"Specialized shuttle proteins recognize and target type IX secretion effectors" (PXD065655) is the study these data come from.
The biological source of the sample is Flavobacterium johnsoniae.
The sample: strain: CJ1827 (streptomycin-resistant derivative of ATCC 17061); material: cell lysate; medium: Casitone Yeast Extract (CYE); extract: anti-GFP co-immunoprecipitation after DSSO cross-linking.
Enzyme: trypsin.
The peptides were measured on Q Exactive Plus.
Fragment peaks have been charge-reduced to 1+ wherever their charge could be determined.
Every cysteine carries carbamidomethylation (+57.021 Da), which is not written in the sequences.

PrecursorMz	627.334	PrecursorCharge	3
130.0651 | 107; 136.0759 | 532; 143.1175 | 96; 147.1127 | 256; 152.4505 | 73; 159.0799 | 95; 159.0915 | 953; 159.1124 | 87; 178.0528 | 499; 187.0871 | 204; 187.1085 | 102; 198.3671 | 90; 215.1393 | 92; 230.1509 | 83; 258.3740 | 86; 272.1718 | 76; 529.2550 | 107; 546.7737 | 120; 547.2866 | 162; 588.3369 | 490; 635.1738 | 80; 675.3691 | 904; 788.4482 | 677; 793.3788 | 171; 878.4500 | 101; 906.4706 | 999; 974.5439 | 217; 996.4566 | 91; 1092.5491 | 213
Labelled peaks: 147.1127 (y1); 159.0915 (imm. W); 230.1509 (b2); 546.7737 (b10 2+); 588.3369 (y5); 675.3691 (y6); 788.4482 (y7); 793.3788 (b8); 906.4706 (b9); 974.5439 (y8); 1092.5491 (b10)
Peptide: KTGNTFSGLWISPDTKK
Reliability: very likely, 90%
Formula: C85H134N22O26
Calculated monoisotopic mass: 1878.9840 Da
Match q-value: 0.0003
From protein: Uncharacterized protein (SAMN05444388_11390, A0A1M5UBV6)
Taxon: Flavobacterium johnsoniae
Neutral mass: 1878.980 Da
Order not fixed by the main ion series: K1-T2, G3-G8, P13-K16